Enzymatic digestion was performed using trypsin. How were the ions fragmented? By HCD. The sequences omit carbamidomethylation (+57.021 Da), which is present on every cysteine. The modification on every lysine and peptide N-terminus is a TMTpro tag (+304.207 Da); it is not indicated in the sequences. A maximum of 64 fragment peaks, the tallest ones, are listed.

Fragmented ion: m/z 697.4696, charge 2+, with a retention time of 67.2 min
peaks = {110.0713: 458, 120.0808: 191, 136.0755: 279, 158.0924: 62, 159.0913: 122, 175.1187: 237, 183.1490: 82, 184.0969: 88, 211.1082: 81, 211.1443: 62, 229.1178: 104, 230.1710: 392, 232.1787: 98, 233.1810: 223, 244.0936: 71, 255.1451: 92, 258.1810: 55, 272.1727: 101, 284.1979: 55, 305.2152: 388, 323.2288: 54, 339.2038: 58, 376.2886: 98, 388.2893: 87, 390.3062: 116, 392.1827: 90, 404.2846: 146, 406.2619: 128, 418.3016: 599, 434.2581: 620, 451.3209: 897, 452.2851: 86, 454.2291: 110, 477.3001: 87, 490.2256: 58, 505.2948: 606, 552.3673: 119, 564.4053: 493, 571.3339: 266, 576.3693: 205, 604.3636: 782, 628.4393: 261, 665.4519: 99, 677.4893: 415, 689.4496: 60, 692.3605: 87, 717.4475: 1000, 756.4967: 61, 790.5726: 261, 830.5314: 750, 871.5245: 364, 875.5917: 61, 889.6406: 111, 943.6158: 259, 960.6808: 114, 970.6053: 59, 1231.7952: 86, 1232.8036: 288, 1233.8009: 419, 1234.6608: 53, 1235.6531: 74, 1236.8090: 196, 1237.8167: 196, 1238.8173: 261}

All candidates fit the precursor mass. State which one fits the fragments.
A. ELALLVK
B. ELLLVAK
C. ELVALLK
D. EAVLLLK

D = EAVLLLK.

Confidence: very strong
Fragment annotation: 451.3209 y1; 564.4053 y2; 677.4893 y3; 790.5726 y4; 889.6406 y5; 960.6808 y6; 434.2581 b1; 505.2948 b2; 604.3636 b3; 717.4475 b4; 830.5314 b5; 943.6158 b6; 406.2619 a1; 477.3001 a2; 576.3693 a3; 689.4496 a4; 284.1979 int. AVL; 305.2152 cleaved tag